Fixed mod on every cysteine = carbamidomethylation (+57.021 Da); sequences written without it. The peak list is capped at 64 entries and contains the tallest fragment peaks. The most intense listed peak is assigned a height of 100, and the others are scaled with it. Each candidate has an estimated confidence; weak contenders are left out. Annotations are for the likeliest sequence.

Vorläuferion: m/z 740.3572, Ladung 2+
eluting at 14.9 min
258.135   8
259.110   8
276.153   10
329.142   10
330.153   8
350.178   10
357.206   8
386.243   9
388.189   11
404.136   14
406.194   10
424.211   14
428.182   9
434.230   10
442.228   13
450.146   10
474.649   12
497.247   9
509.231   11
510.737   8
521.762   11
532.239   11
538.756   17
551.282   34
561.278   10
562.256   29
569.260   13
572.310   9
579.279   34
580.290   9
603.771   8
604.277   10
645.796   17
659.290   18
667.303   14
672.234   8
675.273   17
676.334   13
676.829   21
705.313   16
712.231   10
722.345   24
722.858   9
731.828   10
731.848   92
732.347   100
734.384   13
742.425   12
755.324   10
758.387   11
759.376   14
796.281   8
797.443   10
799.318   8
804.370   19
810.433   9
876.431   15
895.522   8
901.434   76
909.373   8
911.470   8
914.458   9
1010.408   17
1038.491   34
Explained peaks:
276.153	y2 +EK
705.313	y5 +HYE
901.434	y7 +PV
1038.491	y8 +H
329.142	b3 +QEA
442.228	b4 +L
579.279	b5 +H
676.334	b6 +P
667.303	b11(2+)
424.211	b4-H2O
561.278	b5-H2O
562.256	b5-NH3
731.848	parent-NH3(2+)
497.247	int. PVHY
755.324	int. PVHYEE
732.347	parent-NH3(2+) 13C
Sequence: QEALHPVHYEEK 99%
Formula: C66H98N18O21
Calculated mass: 1478.7154 Da
Precursor mass error: -10.5 ppm
Measured neutral mass: 1478.700 Da
Specificity: one end was not made by the enzyme
Order taken from the database: Q1-A3, H8-E10

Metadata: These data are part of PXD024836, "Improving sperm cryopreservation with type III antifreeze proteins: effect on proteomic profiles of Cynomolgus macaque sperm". The proteins had been digested by trypsin. The peptides were measured on timsTOF Pro.